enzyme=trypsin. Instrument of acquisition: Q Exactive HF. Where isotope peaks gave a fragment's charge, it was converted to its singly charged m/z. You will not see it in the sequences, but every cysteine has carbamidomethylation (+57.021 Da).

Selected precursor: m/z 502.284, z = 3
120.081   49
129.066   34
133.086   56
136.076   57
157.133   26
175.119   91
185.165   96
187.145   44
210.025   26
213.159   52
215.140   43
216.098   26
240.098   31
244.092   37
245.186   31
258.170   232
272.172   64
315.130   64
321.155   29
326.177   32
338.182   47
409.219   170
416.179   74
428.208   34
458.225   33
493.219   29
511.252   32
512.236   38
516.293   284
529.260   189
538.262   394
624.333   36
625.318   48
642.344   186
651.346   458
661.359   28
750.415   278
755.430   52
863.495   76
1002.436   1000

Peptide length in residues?
It has 13 residues.

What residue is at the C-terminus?
Residue: arginine (R).

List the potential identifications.
ITNEAIIVIEAYR
Certainty: high

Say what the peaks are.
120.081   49 [none]
129.066   34 [none]
133.086   56 [none]
136.076   57 [imm Y]
157.133   26 [none]
175.119   91 [y_1]
185.165   96 [internal-IV-CO]
187.145   44 [a_2]
210.025   26 [none]
213.159   52 [internal-IV]
215.140   43 [b_2]
216.098   26 [internal-TN]
240.098   31 [none]
244.092   37 [internal-NE]
245.186   31 [none]
258.170   232 [none]
272.172   64 [none]
315.130   64 [internal-NEA]
321.155   29 [y_2-NH3]
326.177   32 [y_5^2+]
338.182   47 [y_2]
409.219   170 [y_3]
416.179   74 [internal-TNEA]
428.208   34 [none]
458.225   33 [b_4]
493.219   29 [none]
511.252   32 [b_5-H2O]
512.236   38 [b_5-NH3]
516.293   284 [none]
529.260   189 [b_5]
538.262   394 [y_4]
624.333   36 [b_6-H2O]
625.318   48 [b_6-NH3]
642.344   186 [b_6]
651.346   458 [y_5]
661.359   28 [none]
750.415   278 [y_6]
755.430   52 [b_7]
863.495   76 [y_7]
1002.436   1000 [none]

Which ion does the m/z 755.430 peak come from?
m/z 755.430 is labelled b_7, which refers to the first 7 residues (ITNEAII), charge 1+.

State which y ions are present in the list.
y1, y2, y3, y4, y5, y6 and y7.

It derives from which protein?
DUF3700 domain-containing protein (At5g43830, A0A178U6D3), residues 99 to 111; the same sequence is also encoded elsewhere (other genes: 1).

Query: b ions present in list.
b2, b4, b5, b6 and b7.